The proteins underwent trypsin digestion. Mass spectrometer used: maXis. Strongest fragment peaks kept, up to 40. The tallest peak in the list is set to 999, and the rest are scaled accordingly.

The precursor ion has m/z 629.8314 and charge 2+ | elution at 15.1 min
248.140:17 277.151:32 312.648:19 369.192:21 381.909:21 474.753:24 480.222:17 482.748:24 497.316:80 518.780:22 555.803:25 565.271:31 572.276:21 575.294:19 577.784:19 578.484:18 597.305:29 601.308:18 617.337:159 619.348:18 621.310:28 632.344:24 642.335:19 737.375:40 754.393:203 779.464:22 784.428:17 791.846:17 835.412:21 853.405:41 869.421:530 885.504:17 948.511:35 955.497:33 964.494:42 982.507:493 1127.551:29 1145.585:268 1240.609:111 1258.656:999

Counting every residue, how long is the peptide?
The peptide has 10 residues.

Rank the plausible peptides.
1) LYLDHNNLTR (0.99)

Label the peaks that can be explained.
277.151 b2
369.192 y6-NH3²⁺
480.222 int LDHN
482.748 y8-H2O²⁺
617.337 y5
621.310 parent-NH3²⁺
642.335 b5
737.375 y6-NH3
754.393 y6
869.421 y7
964.494 y8-H2O
982.507 y8
1127.551 y9-H2O
1145.585 y9
1258.656 parent

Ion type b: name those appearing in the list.
b2 and b5.